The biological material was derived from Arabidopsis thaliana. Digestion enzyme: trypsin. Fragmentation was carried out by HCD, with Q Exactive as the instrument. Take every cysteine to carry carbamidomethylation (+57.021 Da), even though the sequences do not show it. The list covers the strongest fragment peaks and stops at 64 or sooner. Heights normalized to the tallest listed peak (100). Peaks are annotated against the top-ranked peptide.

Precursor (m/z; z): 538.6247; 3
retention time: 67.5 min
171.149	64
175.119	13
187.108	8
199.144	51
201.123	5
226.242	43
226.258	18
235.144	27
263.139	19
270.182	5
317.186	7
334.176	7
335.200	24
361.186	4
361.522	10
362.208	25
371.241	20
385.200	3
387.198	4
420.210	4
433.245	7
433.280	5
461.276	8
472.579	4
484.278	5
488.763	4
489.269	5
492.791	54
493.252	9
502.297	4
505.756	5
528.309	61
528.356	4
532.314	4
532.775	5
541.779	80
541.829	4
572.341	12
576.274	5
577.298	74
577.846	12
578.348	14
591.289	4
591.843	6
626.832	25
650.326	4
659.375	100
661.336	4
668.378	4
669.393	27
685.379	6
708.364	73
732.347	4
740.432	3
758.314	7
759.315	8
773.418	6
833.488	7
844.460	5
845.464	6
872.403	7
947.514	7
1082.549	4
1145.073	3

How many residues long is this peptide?
It contains 14 residues.

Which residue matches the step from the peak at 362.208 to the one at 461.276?
That is a gap of 99.068, so it matches valine (V) (residue mass 99.068).

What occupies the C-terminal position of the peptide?
R (arginine).

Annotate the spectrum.
ion	m/z
y1 +R	175.12
y3 +PV	371.24
y6 +PPS(+79.97)	732.35
y8++ +PR	493.25
y9 +P	1082.55
y9++	541.78
y10++ +A	577.30
y11++ +V	626.83
y12++ +Y	708.36
y12+++	472.58
b2 +VV	199.14
b3 +Y	362.21
b4 +V	461.28
b5 +A	532.31
y9-H3PO4++	492.79
y9-H2O++	532.78
y10-H3PO4++	528.31
y11-H3PO4++	577.85
y12-H3PO4++	659.38
a2	171.15
a4	433.28
internal VY-CO	235.14
internal VY	263.14
internal YVA	334.18
internal VYVA	433.25
y11-H3PO4++ 13C	578.35

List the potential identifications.
#1 VVYVAPPRPPS(+79.97)PVR (99%)